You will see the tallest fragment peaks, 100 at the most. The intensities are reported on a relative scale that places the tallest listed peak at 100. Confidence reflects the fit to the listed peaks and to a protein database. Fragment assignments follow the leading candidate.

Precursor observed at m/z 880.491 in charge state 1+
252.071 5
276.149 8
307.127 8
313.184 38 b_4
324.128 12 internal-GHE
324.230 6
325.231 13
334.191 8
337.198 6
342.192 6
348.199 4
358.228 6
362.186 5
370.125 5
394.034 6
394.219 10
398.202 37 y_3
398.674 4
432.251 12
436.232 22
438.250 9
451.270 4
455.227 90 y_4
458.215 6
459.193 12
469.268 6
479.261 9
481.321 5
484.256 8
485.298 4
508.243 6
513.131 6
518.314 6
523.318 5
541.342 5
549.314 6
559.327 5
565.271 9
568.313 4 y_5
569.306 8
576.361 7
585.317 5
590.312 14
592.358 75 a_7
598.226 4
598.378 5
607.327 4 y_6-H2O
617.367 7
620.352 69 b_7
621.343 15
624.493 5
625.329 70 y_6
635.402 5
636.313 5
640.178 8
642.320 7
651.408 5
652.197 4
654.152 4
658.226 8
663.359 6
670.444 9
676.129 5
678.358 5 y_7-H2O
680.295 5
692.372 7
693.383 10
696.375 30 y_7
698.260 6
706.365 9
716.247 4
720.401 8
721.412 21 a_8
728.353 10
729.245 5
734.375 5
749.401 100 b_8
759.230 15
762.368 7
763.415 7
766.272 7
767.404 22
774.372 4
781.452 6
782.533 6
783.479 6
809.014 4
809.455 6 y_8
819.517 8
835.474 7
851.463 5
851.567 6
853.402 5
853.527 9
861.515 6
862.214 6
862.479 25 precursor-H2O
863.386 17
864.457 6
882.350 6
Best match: ALAGLGHEI [99%]
Chemical formula: C39H65N11O12
Protein: Protein unc-13 homolog D (UNC13D, Q70J99)

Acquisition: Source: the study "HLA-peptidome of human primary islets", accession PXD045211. Species of origin: Homo sapiens. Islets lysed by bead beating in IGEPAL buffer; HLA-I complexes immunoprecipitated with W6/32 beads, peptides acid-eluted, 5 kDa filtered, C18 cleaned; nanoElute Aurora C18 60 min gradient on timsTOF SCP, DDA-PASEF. Recorded for this sample: material: pancreatic islets; clinical group: non-diabetic donor; treatment: none (untreated); extract: HLA class I-bound peptides (W6/32 immunoprecipitation). Measurement was carried out with no protease digestion. The experiment used timsTOF SCP as its mass spectrometer.